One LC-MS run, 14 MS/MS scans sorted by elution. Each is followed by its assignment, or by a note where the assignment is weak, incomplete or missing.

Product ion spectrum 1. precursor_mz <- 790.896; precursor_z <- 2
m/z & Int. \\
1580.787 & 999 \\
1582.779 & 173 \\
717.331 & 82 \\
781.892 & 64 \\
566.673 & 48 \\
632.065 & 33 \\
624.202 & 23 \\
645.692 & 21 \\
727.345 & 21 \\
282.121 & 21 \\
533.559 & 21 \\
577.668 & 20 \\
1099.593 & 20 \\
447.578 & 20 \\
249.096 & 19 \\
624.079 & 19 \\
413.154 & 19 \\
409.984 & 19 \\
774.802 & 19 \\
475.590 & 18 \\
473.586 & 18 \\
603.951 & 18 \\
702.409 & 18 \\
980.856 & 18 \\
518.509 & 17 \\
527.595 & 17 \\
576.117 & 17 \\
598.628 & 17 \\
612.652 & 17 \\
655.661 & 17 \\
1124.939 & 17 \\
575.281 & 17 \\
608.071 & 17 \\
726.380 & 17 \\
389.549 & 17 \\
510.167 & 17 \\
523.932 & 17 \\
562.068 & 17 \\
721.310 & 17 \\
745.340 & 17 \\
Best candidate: EGHSAGQKPEGAVWK 0.60
Precursor neutral mass: 1579.777 Da
Fragment matches: 726.380 -> y(14)++; 781.892 -> parent-H2O++; 1099.593 -> y(10)+; 1580.787 -> parent+

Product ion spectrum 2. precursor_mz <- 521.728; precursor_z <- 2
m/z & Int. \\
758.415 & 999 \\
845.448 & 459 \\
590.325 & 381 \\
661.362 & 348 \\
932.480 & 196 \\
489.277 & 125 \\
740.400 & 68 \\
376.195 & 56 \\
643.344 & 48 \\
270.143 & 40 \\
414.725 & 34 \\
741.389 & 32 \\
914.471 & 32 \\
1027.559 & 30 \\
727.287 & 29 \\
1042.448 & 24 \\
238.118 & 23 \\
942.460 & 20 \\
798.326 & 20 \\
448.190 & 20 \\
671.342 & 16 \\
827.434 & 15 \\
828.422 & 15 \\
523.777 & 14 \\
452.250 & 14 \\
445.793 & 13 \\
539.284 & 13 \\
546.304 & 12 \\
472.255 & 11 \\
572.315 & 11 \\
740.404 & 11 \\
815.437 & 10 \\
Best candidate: FPASMSC(+57.02)SR 0.90
Modifications: carbamidomethylation on C7; Intensity explained: 3%; Bonds covered: 3 of 8; From protein: N-carbamoyl-L-amino acid hydrolase (CCNA_02686, A0A0H3CAG9); Precursor neutral mass: 1041.441 Da
Fragment matches: 448.190 -> y(8)++; 727.287 -> y(6)+; 798.326 -> y(7)+; 1042.448 -> parent+

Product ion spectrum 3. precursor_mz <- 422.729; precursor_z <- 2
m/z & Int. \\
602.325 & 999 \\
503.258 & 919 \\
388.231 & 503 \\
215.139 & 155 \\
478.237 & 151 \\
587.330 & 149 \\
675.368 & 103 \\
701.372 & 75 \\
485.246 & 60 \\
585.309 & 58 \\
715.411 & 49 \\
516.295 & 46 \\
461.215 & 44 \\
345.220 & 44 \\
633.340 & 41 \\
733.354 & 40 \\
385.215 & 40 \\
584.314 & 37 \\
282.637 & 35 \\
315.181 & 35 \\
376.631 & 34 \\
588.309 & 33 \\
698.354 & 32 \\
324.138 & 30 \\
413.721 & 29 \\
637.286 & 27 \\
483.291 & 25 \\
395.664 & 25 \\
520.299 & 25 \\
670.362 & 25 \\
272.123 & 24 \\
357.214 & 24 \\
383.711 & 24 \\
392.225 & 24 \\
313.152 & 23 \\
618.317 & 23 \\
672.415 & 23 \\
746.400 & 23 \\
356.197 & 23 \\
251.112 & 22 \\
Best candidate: ELVDGVGR 0.99
Modifications: none; Intensity explained: 69%; Bonds covered: 4 of 7; From protein: UDP-glucose 4-epimerase (CCNA_02466, A0A0H3CAI7); Precursor neutral mass: 843.443 Da
Fragment matches: 215.139 -> a(2)+; 272.123 -> VDG internal; 388.231 -> y(4)+; 413.721 -> parent-H2O++; 485.246 -> y(5)-H2O+; 503.258 -> y(5)+; 584.314 -> y(6)-H2O+; 585.309 -> y(6)-NH3+; 602.325 -> y(6)+; 715.411 -> y(7)+

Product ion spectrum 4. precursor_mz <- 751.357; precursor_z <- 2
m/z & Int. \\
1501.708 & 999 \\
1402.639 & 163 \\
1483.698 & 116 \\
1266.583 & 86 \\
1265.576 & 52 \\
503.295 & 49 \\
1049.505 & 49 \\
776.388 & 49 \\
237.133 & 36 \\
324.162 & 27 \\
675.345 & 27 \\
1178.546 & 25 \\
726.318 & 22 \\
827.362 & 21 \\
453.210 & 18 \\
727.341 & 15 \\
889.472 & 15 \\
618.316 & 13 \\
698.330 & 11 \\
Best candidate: VHSEC(+57.02)LTGDALGSR 0.99
Modifications: carbamidomethylation on C5; Intensity explained: 88%; Bonds covered: 9 of 13; From protein: Multifunctional fusion protein (ribA, A0A0H3C6U2); Precursor neutral mass: 1500.699 Da
Fragment matches: 237.133 -> b(2)+; 324.162 -> b(3)+; 453.210 -> b(4)+; 503.295 -> y(5)+; 618.316 -> y(6)+; 675.345 -> y(7)+; 698.330 -> a(6)+; 726.318 -> b(6)+; 776.388 -> y(8)+; 827.362 -> b(7)+; 889.472 -> y(9)+; 1049.505 -> y(10)+; 1178.546 -> y(11)+; 1265.576 -> y(12)+; 1402.639 -> y(13)+; 1501.708 -> parent+

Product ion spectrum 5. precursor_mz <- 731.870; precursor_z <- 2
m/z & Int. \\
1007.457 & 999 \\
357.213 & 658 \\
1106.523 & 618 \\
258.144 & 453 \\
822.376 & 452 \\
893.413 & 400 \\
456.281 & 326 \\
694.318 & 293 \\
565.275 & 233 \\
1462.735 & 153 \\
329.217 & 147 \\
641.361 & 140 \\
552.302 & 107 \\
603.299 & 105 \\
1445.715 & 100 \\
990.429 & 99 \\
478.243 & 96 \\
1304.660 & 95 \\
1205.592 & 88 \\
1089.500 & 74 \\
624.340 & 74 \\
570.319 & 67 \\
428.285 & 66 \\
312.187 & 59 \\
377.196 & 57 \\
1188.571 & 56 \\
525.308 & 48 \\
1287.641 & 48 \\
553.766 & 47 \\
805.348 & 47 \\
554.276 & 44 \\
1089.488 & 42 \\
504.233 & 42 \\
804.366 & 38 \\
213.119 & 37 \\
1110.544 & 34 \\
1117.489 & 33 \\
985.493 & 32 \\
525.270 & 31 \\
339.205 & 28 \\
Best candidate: SAVVVNAQESTMAR 0.99
Modifications: none; Intensity explained: 92%; Bonds covered: 10 of 13; From protein: Glutamine--fructose-6-phosphate aminotransferase [isomerizing] (glmS, Q9ABV2); Precursor neutral mass: 1461.725 Da
Fragment matches: 258.144 -> b(3)+; 329.217 -> a(4)+; 339.205 -> b(4)-H2O+; 357.213 -> b(4)+; 377.196 -> y(3)+; 428.285 -> a(5)+; 456.281 -> b(5)+; 478.243 -> y(4)+; 504.233 -> y(9)++; 553.766 -> y(10)++; 565.275 -> y(5)+; 570.319 -> b(6)+; 603.299 -> y(11)++; 624.340 -> b(7)-NH3+; 641.361 -> b(7)+; 694.318 -> y(6)+; 804.366 -> y(7)-H2O+; 805.348 -> y(7)-NH3+; 822.376 -> y(7)+; 893.413 -> y(8)+; 985.493 -> b(10)+; 990.429 -> y(9)-NH3+; 1007.457 -> y(9)+; 1089.500 -> y(10)-NH3+; 1106.523 -> y(10)+; 1188.571 -> y(11)-NH3+; 1205.592 -> y(11)+; 1287.641 -> y(12)-NH3+; 1304.660 -> y(12)+; 1462.735 -> parent+

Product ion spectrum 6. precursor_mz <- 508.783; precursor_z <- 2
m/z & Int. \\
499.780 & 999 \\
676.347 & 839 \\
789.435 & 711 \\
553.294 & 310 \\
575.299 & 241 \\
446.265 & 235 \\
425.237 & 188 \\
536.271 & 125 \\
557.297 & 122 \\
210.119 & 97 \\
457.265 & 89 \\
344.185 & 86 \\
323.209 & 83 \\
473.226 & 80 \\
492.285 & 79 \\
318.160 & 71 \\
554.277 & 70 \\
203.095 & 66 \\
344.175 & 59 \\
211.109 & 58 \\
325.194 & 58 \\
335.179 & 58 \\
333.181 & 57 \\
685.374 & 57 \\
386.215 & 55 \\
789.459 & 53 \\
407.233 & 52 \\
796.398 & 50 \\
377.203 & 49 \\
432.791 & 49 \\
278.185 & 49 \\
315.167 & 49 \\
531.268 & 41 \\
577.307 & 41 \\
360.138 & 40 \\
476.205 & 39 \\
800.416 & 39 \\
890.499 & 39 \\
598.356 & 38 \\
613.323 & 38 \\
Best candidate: QVITEIEGK 0.99
Modifications: none; Intensity explained: 76%; Bonds covered: 5 of 8; From protein: Cobaltochelatase subunit CobT (CCNA_00708, A0A0H3C7M1); Precursor neutral mass: 1015.551 Da
Fragment matches: 211.109 -> b(2)-NH3+; 315.167 -> y(3)-H2O+; 323.209 -> b(3)-H2O+; 333.181 -> y(3)+; 386.215 -> y(7)-H2O++; 425.237 -> b(4)-NH3+; 446.265 -> y(4)+; 457.265 -> ITEI internal; 473.226 -> TEIE internal; 499.780 -> parent-H2O++; 553.294 -> b(5)-H2O+; 554.277 -> b(5)-NH3+; 557.297 -> y(5)-H2O+; 575.299 -> y(5)+; 676.347 -> y(6)+; 789.435 -> y(7)+; 796.398 -> b(7)-NH3+

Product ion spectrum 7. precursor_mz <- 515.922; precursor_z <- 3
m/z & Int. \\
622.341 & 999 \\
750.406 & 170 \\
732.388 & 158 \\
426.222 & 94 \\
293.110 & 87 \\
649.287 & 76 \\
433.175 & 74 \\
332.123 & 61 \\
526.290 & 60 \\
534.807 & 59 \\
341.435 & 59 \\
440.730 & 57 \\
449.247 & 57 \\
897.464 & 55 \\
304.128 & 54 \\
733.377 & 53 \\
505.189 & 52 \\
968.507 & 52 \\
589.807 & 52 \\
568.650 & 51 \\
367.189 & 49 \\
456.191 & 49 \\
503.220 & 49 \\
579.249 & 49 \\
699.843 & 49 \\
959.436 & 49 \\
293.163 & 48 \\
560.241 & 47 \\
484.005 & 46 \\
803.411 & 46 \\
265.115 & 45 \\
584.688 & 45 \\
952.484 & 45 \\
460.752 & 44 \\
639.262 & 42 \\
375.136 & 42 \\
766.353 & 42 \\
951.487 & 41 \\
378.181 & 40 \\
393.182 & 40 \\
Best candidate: EGYEVAFQPVNHR 0.90
Modifications: none; Intensity explained: 58%; Bonds covered: 5 of 12; From protein: Glycosyl transferase family protein (CCNA_00502, A0A0H3C700); Precursor neutral mass: 1544.744 Da
Fragment matches: 332.123 -> b(3)-H2O+; 367.189 -> y(6)-NH3++; 426.222 -> y(3)+; 440.730 -> y(7)-NH3++; 560.241 -> b(5)-H2O+; 589.807 -> y(10)-H2O++; 622.341 -> y(5)+; 649.287 -> b(6)+; 699.843 -> y(12)-H2O++; 733.377 -> y(6)-NH3+; 750.406 -> y(6)+; 897.464 -> y(7)+; 951.487 -> y(8)-NH3+; 952.484 -> y(8)-NH3+ M+1; 968.507 -> y(8)+

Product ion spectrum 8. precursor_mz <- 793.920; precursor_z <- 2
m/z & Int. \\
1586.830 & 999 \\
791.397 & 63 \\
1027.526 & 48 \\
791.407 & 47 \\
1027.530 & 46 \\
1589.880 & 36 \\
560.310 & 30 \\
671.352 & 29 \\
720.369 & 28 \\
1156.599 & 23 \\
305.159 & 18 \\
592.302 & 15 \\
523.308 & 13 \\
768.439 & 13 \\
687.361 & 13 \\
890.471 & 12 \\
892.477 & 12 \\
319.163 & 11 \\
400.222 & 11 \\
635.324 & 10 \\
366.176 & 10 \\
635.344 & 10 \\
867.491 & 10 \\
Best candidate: VFALEHVAQTTASGR 0.90
Modifications: none; Intensity explained: 80%; Bonds covered: 6 of 14; From protein: RHH DNA-binding protein (CCNA_01597, A0A0H3C8C6); Precursor neutral mass: 1585.825 Da
Fragment matches: 560.310 -> b(5)+; 592.302 -> y(6)+; 635.324 -> y(12)++; 720.369 -> y(7)+; 791.397 -> y(8)+; 890.471 -> y(9)+; 1027.526 -> y(10)+; 1586.830 -> parent+

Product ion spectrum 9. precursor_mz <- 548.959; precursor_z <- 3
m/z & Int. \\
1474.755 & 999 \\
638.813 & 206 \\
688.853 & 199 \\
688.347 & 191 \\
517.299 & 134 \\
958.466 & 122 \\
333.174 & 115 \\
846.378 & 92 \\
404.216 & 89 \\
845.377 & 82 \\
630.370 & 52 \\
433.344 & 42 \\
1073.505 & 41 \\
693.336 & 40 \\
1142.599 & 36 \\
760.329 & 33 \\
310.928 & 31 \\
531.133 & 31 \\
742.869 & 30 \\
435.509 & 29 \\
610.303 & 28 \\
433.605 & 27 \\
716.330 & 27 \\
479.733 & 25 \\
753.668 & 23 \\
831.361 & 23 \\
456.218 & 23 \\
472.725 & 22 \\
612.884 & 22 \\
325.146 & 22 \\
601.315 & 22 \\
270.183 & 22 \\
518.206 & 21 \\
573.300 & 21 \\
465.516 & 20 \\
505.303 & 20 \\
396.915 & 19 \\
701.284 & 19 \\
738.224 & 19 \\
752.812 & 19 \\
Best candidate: GIVVMRDDEIIAEGK 0.99
Modifications: none; Intensity explained: 67%; Bonds covered: 8 of 14; From protein: Dihydroorotase (CCNA_00392, A0A0H3C5S1); Precursor neutral mass: 1643.855 Da
Fragment matches: 270.183 -> b(3)+; 333.174 -> y(3)+; 404.216 -> y(4)+; 517.299 -> y(5)+; 518.206 -> MRDD internal; 573.300 -> y(10)++; 630.370 -> y(6)+; 638.813 -> y(11)++; 688.347 -> y(12)++; 688.853 -> y(12)++ M+1; 1474.755 -> y(13)+

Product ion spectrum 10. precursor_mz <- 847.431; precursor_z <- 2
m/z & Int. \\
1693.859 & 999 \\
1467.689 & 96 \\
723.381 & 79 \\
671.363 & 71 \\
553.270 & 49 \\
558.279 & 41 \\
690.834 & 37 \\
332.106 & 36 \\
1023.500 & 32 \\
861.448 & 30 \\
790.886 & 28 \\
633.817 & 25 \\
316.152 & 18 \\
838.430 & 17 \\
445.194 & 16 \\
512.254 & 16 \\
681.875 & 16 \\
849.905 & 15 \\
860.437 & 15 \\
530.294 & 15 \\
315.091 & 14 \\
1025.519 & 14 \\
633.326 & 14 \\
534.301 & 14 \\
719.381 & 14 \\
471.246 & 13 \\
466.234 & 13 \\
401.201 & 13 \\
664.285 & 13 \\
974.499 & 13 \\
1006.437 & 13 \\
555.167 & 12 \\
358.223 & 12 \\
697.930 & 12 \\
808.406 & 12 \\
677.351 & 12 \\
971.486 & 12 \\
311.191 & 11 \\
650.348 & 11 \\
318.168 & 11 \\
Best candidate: IISDEIYHGLSYAGR 0.99
Modifications: none; Intensity explained: 81%; Bonds covered: 9 of 14; From protein: Aminotransferase (CCNA_02539, A0A0H3CCD5); Precursor neutral mass: 1692.847 Da
Fragment matches: 316.152 -> ISD internal; 445.194 -> ISDE internal; 512.254 -> y(9)++; 553.270 -> y(5)+; 558.279 -> b(5)+; 633.326 -> y(11)++; 671.363 -> b(6)+; 690.834 -> y(12)++; 723.381 -> y(7)+; 790.886 -> y(14)++; 838.430 -> parent-H2O++; 860.437 -> y(8)+; 971.486 -> b(8)+; 1023.500 -> y(9)+; 1467.689 -> y(13)+; 1693.859 -> parent+

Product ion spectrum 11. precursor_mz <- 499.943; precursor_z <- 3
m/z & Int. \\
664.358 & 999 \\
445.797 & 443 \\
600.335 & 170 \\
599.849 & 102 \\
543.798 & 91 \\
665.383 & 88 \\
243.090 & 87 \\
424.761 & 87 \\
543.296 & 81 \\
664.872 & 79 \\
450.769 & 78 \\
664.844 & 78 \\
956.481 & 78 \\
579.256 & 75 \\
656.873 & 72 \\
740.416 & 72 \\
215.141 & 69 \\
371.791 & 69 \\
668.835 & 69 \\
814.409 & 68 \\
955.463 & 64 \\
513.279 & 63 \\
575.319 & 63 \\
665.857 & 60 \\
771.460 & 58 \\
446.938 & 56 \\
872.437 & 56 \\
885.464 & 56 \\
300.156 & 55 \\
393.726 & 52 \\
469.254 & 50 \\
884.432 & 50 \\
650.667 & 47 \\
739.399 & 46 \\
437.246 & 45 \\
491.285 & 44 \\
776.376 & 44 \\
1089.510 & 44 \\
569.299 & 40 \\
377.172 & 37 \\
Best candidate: GIELLADWRPTAR 0.90
Modifications: none; Intensity explained: 38%; Bonds covered: 4 of 12; From protein: TonB-dependent receptor (CCNA_01203, A0A0H3C6R8); Precursor neutral mass: 1496.807 Da
Fragment matches: 300.156 -> b(3)+; 393.726 -> y(6)++; 543.296 -> y(9)++; 543.798 -> y(9)++ M+1; 599.849 -> y(10)++; 664.358 -> y(11)++; 884.432 -> y(7)-NH3+; 955.463 -> y(8)-NH3+

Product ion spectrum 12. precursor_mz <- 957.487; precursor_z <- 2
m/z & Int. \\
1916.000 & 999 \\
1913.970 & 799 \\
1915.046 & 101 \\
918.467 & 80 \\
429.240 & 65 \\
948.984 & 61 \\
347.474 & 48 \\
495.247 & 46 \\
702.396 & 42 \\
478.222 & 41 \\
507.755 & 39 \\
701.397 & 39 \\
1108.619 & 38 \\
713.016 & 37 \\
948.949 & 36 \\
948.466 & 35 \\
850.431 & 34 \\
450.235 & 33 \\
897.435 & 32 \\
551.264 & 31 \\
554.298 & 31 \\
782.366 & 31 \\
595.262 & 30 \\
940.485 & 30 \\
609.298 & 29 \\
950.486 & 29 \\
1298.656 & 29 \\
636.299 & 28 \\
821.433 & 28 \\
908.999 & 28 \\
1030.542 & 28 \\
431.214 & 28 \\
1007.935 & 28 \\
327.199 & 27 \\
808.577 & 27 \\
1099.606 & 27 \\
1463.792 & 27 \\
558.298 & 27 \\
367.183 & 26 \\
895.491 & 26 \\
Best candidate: VDHTDLTTLLYFQGYK 0.90
Modifications: none; Intensity explained: 36%; Bonds covered: 4 of 15; From protein: Phosphoserine phosphatase (CCNA_02182, A0A0H3C974); Precursor neutral mass: 1912.959 Da
Fragment matches: 478.222 -> y(4)-NH3+; 495.247 -> y(4)+; 558.298 -> y(9)-NH3++; 782.366 -> b(7)+; 850.431 -> y(14)++; 918.467 -> y(7)+; 948.466 -> parent-H2O++; 948.984 -> parent-NH3++; 1913.970 -> parent+

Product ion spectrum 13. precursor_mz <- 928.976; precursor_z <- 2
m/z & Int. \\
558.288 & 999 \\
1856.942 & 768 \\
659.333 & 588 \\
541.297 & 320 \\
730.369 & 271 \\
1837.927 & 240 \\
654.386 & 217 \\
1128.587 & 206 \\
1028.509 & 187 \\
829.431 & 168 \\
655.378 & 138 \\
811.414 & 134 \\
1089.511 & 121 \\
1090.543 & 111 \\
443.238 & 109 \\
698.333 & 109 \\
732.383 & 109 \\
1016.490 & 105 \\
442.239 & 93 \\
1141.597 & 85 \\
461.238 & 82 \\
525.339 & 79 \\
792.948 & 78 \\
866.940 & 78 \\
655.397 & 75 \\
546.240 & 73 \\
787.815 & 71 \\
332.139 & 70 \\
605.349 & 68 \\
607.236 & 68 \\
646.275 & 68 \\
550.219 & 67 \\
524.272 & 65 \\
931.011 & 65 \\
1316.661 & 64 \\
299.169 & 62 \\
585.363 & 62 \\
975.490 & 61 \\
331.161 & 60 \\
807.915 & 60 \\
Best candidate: EIAQVLNDMLATPGAEGK 0.90
Modifications: none; Intensity explained: 56%; Bonds covered: 8 of 17; From protein: Type II secretion pathway protein D (pulD, A0A0H3C3Y1); Precursor neutral mass: 1855.937 Da
Fragment matches: 299.169 -> AQV internal; 461.238 -> y(5)+; 524.272 -> b(5)-NH3+; 541.297 -> b(5)+; 558.288 -> y(6)+; 654.386 -> b(6)+; 659.333 -> y(7)+; 730.369 -> y(8)+; 807.915 -> y(16)++; 1089.511 -> y(11)+; 1316.661 -> y(13)+; 1856.942 -> parent+

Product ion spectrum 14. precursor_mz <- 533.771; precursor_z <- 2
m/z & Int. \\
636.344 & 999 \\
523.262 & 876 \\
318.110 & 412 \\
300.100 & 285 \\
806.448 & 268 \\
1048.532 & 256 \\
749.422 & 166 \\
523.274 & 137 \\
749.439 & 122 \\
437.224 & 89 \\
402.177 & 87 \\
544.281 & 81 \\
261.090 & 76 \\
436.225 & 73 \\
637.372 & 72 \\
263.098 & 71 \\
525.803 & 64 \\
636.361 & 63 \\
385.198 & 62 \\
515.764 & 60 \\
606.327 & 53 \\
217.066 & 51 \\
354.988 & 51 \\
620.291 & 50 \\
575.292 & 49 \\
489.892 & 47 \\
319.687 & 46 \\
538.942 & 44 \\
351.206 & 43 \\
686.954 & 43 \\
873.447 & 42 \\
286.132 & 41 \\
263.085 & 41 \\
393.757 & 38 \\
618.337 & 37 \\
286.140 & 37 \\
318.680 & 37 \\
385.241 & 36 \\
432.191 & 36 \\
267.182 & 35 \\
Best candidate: ADMLDAFRK 0.65
Precursor neutral mass: 1065.527 Da
Fragment matches: 300.100 -> b(3)-H2O+; 318.110 -> b(3)+; 318.680 -> y(5)++; 618.337 -> y(5)-H2O+; 636.344 -> y(5)+; 749.439 -> y(6)+

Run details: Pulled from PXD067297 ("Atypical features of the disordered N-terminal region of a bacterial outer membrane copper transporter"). Sample species: Caulobacter vibrioides NA1000. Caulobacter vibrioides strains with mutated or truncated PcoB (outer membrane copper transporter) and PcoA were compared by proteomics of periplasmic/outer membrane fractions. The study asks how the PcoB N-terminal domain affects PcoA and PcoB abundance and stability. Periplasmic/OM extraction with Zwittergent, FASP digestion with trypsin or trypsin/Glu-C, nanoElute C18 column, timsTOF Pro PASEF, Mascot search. Sample conditions: strain: NA1000; medium: PYE. The digesting enzyme was trypsin. Acquisition instrument: timsTOF Pro.